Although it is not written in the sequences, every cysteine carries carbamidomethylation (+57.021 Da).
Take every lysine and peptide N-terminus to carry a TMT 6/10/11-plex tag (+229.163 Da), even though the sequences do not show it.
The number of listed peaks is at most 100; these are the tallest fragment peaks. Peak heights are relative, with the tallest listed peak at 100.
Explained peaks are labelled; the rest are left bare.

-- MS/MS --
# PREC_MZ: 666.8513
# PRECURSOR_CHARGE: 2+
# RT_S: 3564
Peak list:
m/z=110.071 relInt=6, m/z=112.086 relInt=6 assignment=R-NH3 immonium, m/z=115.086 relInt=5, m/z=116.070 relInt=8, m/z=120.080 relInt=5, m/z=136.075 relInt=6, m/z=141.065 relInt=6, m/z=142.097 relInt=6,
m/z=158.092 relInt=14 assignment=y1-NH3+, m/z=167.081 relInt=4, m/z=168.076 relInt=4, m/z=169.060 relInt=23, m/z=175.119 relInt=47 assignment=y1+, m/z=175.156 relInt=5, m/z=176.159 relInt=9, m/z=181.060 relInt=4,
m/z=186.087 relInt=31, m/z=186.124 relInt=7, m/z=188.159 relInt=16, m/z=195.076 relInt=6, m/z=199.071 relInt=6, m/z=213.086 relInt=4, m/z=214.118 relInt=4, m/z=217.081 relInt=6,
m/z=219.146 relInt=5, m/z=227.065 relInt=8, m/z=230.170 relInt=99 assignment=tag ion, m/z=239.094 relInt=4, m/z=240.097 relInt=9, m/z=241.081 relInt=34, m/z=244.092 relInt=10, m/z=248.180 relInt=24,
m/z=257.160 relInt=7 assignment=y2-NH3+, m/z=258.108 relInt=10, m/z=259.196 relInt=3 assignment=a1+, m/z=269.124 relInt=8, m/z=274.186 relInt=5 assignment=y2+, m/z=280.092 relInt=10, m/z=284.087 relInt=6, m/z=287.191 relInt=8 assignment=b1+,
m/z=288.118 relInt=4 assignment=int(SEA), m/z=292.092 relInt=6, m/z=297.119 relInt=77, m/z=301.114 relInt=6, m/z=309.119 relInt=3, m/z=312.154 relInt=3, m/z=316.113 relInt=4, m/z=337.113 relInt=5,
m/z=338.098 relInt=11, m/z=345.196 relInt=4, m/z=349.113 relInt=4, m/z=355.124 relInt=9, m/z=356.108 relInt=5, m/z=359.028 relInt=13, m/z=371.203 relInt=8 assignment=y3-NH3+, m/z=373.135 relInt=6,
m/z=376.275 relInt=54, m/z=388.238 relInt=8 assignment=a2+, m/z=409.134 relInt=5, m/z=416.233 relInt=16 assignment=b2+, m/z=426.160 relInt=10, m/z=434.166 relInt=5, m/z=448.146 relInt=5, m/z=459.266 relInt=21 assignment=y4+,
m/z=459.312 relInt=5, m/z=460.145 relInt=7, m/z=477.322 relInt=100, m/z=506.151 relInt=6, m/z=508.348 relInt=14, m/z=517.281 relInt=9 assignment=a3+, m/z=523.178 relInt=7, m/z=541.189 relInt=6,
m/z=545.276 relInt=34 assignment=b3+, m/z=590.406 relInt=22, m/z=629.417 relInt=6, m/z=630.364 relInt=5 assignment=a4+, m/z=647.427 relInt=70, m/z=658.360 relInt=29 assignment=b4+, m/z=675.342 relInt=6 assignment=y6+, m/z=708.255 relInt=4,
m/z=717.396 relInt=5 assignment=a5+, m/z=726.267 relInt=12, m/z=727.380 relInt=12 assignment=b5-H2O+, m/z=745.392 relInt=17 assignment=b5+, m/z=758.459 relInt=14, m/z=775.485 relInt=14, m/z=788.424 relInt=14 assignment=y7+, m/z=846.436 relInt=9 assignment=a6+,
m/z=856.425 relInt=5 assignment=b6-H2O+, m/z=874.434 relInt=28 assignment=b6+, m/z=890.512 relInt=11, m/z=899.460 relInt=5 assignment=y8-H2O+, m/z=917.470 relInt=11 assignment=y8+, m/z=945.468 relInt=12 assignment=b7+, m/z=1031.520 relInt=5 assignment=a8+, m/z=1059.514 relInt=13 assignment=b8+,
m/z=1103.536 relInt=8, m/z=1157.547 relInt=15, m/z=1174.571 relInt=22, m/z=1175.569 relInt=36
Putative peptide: GEELSEANVR
How sure: very high
Calculated mass: 1331.6884 Da | Precursor mass error: -0.3 ppm | Share of listed intensity explained: 34% | Bond coverage: 9 of 9 | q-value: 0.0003

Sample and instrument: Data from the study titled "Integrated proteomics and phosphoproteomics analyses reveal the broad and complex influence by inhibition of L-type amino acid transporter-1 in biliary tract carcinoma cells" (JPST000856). Origin (species): Homo sapiens. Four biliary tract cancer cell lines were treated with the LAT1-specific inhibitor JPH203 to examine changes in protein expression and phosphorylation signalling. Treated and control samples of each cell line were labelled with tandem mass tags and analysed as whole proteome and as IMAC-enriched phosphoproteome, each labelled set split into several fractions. Conditions of this sample: strain: KKU-100; material: biliary tract cancer cells; extract: whole proteome. Proteins were subjected to digestion with trypsin. Recorded on Q Exactive.